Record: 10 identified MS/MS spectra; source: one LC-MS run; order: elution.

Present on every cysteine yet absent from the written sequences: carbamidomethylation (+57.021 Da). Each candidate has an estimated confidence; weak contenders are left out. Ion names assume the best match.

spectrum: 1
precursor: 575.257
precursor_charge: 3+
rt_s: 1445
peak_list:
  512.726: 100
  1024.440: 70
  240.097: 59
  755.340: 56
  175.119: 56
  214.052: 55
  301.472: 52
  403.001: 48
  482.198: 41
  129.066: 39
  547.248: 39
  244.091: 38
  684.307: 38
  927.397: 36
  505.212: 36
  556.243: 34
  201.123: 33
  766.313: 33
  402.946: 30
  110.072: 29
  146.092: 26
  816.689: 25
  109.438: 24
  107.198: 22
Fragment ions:
175.119 → y1 +R
547.248 → y4 +QED
684.307 → y5 +H
755.340 → y6 +A
927.397 → y8 +GD
1024.440 → y9 +P
512.726 → y9(2+)
556.243 → y10(2+) +S
240.097 → b2-NH3
482.198 → b5-H2O
129.066 → internal-AG
201.123 → internal-LS
244.091 → internal-AGD
110.072 → imm(H)
Candidate sequences: {"QQAGDLSPGDAHQEDR": "90%"}
Modifications: none
Formula: C68H106N24O29

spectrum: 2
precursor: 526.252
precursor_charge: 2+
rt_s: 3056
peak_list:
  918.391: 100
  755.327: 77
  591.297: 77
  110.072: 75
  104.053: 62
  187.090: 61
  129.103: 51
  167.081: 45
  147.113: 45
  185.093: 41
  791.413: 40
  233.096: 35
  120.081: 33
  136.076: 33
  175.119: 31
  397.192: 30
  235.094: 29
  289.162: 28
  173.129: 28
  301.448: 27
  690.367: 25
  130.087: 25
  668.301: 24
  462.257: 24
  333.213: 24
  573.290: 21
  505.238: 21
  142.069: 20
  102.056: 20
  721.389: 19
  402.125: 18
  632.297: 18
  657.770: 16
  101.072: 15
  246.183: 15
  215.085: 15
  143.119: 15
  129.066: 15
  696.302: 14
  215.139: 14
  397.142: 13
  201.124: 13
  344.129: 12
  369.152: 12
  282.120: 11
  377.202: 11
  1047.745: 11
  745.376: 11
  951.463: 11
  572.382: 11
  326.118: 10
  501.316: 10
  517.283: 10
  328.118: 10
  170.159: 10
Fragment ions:
147.113 → y1 +K
246.183 → y2 +V
333.213 → y3 +S
462.257 → y4 +E
591.297 → y5 +E
690.367 → y6 +V
791.413 → y7 +T
129.103 → y1-H2O
130.087 → y1-NH3
573.290 → y5-H2O
344.129 → b3-H2O
102.056 → a1
233.096 → a2
104.053 → imm(M)
Candidate sequences: {"EMTVEESVK": "99%"}
Modifications: none
Formula: C43H74N10O18S

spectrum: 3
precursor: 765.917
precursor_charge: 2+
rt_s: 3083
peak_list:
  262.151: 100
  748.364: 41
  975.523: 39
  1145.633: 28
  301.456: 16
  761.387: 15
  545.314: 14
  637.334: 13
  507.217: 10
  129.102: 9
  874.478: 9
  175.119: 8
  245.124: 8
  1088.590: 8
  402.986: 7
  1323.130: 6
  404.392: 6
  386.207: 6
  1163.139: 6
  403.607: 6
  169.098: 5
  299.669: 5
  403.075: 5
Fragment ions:
545.314 → y4
761.387 → y6 +TD
874.478 → y7 +L
975.523 → y8 +T
1088.590 → y9 +I
1145.633 → y10 +G
386.207 → b4
129.102 → y1-H2O
169.098 → b2-H2O
Candidate sequences: {"VSAQGITLTDNQRK": "90%"}
Modifications: none
Formula: C63H111N21O23

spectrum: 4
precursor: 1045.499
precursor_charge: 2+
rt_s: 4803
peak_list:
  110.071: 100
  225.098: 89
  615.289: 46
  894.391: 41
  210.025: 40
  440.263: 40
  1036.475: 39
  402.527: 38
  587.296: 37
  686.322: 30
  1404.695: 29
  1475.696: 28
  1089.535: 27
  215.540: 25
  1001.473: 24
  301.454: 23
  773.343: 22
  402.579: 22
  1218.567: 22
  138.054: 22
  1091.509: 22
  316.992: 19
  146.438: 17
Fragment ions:
440.263 → y4
1089.535 → y11
1218.567 → y12 +E
1404.695 → y14 +SV
1475.696 → y15 +A
225.098 → b2 +HS
615.289 → b6
686.322 → b7 +A
773.343 → b8 +S
1001.473 → b10 +VE
894.391 → b18(2+)
587.296 → a6
1036.475 → p-H2O(2+)
110.071 → imm(H)
Candidate sequences: {"HSFSGVASVESASGEAFHVGK": "90%"}
Modifications: none
Formula: C91H136N26O31

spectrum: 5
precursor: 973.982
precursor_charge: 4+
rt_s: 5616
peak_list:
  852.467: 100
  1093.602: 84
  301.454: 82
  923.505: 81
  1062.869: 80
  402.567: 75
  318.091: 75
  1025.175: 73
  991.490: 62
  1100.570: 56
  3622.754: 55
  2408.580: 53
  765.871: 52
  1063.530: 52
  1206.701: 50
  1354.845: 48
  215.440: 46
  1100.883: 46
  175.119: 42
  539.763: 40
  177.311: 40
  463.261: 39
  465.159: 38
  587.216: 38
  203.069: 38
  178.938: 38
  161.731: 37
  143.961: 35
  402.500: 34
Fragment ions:
175.119 → y1 +R
852.467 → y8
923.505 → y9 +A
1093.602 → y11 +AV
1206.701 → y12 +L
1025.175 → y28(3+)
1062.869 → y29(3+) +L
1100.570 → y30(3+) +L
203.069 → b2 +SD
318.091 → b3 +D
465.159 → b4 +F
Candidate sequences: {"SDDFELLCLDGTRKPVTEAQNCHLAVAPSHAVVSR": "90%"}
Modifications: only the fixed ones
Formula: C165H266N50O55S2

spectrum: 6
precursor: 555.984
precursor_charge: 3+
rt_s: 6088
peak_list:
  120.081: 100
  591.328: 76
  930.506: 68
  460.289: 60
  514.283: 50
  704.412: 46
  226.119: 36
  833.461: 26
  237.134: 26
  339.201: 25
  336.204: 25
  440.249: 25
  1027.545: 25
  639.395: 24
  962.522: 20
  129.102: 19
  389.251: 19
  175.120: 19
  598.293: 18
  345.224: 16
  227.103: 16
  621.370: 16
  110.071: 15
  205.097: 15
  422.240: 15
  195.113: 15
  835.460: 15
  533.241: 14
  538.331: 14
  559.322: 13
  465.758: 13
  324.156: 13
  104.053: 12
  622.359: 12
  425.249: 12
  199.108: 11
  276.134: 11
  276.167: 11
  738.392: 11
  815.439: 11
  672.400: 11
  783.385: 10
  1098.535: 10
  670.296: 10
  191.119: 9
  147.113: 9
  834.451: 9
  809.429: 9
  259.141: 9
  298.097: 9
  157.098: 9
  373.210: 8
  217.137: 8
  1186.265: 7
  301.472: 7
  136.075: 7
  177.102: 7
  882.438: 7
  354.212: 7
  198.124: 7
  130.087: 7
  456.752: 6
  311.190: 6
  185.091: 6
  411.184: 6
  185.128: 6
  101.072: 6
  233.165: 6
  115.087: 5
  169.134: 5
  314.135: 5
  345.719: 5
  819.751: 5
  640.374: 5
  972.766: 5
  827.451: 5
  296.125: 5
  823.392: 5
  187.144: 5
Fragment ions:
175.120 → y1 +R
276.167 → y2 +T
389.251 → y3 +L
460.289 → y4 +A
591.328 → y5 +M
704.412 → y6 +L
833.461 → y7 +E
930.506 → y8 +P
465.758 → y8(2+)
1027.545 → y9 +P
514.283 → y9(2+)
425.249 → b4
538.331 → b5 +L
962.522 → b9
259.141 → y2-NH3
815.439 → y7-H2O
456.752 → y8-H2O(2+)
621.370 → b6-H2O
622.359 → b6-NH3
311.190 → b6-H2O(2+)
185.128 → internal-AL
195.113 → internal-PP
198.124 → internal-PQ-CO
199.108 → internal-TP
226.119 → internal-PQ
227.103 → internal-PE
324.156 → internal-PPE
339.201 → internal-PQL
440.249 → internal-PQLT
101.072 → imm(Q)
104.053 → imm(M)
Candidate sequences: {"KAPQLTPPELMALTR": "99%"}
Modifications: none
Formula: C74H128N20O21S

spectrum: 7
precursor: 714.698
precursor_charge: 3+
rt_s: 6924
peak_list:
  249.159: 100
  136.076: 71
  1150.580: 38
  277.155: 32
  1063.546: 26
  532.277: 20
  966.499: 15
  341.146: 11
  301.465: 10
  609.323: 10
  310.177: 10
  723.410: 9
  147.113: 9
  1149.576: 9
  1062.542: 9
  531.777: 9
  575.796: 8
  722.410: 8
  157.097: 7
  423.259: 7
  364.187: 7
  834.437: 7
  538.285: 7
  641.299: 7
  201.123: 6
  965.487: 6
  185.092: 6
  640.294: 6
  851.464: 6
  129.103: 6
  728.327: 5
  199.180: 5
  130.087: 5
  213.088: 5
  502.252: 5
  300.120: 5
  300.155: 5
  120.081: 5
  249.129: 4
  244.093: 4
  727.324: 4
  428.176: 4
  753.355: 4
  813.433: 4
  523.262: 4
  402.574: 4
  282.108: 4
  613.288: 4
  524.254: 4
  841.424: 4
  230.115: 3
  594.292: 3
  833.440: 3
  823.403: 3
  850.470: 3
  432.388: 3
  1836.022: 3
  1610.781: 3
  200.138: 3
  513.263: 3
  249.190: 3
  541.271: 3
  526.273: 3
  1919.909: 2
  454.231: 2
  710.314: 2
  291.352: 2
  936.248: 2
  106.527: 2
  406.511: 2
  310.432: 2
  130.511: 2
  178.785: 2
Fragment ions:
147.113 → y1 +K
310.177 → y2 +Y
423.259 → y3 +L
609.323 → y5 +GE
722.410 → y6 +L
185.092 → b2 +SP
300.120 → b3 +D
129.103 → y1-H2O
130.087 → y1-NH3
282.108 → b3-H2O
157.097 → a2
300.155 → internal-LGE
136.076 → imm(Y)
Candidate sequences: {"SPDDPSRHITGEKLGELYK": "85%"}
Modifications: none
Formula: C93H148N26O32
Looks chimeric with: YISPDQLADLYK (2+, m/z 713.37): b2 277.155, b3 364.187, y4 538.285, y7 850.470, y9 1062.542, y10 1149.576

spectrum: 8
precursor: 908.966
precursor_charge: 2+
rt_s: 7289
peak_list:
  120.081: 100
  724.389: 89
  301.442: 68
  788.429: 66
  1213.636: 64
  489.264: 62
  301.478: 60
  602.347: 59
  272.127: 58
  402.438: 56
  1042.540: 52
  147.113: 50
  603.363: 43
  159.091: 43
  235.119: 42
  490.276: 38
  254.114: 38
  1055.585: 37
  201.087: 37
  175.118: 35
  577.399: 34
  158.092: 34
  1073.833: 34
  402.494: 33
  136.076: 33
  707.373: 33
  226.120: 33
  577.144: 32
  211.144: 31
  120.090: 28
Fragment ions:
147.113 → y1 +K
489.264 → y4 +NEV
602.347 → y5 +L
788.429 → y6 +W
1055.585 → y9 +GPI
1213.636 → y11 +GT
201.087 → b2 +EA
272.127 → b3 +A
254.114 → b3-H2O
211.144 → internal-PI
120.081 → imm(F)
159.091 → imm(W)
Candidate sequences: {"EAAFGQGTGPIWLNEVK": "99%"}
Modifications: none
Formula: C83H125N21O25

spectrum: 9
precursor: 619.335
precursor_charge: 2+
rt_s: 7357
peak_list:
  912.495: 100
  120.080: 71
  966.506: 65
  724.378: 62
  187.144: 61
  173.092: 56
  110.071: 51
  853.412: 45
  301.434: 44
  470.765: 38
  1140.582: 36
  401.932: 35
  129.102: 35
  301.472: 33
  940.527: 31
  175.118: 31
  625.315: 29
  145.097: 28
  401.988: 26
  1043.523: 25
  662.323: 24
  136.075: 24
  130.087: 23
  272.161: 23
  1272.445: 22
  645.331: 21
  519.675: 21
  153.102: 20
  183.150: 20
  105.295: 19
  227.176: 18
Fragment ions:
175.118 → y1 +R
625.315 → y5
724.378 → y6 +V
853.412 → y7 +E
966.506 → y8 +L
173.092 → b2 +TA
272.161 → b3 +V
145.097 → a2
120.080 → imm(F)
Candidate sequences: {"TAVLEVMTAFR": "99%"}
Modifications: none
Formula: C55H92N14O16S

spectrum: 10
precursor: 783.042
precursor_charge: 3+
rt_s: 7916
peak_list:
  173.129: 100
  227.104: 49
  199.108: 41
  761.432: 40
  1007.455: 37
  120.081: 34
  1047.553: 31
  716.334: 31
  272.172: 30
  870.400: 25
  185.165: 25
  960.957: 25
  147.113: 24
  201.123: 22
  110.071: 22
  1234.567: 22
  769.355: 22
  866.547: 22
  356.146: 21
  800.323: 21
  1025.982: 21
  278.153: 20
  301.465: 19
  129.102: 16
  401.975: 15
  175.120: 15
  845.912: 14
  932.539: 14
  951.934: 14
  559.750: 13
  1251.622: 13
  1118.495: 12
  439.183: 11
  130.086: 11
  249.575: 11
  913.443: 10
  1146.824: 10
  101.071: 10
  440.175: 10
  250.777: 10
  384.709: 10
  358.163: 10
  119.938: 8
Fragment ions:
147.113 → y1 +K
278.153 → y2 +M
769.355 → y6
870.400 → y7 +T
1007.455 → y8 +H
845.912 → y14(2+)
960.957 → y16(2+) +ET
716.334 → y18(3+) +PE
201.123 → b2 +SL
129.102 → y1-H2O
130.086 → y1-NH3
1118.495 → y9-NH3
559.750 → y9-NH3(2+)
951.934 → y16-H2O(2+)
173.129 → a2
199.108 → internal-PE-CO
227.104 → internal-PE
356.146 → internal-PEE
358.163 → internal-EDI
101.071 → imm(Q)
110.071 → imm(H)
120.081 → imm(F)
Candidate sequences: {"SLPEETVEDIVQHTSFQEMK": "90%"}
Modifications: none
Formula: C101H159N25O37S

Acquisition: Sample organism: Sus scrofa domesticus. Proteins were digested with trypsin. The measurements used Q Exactive HF as the mass spectrometer and HCD for fragmentation.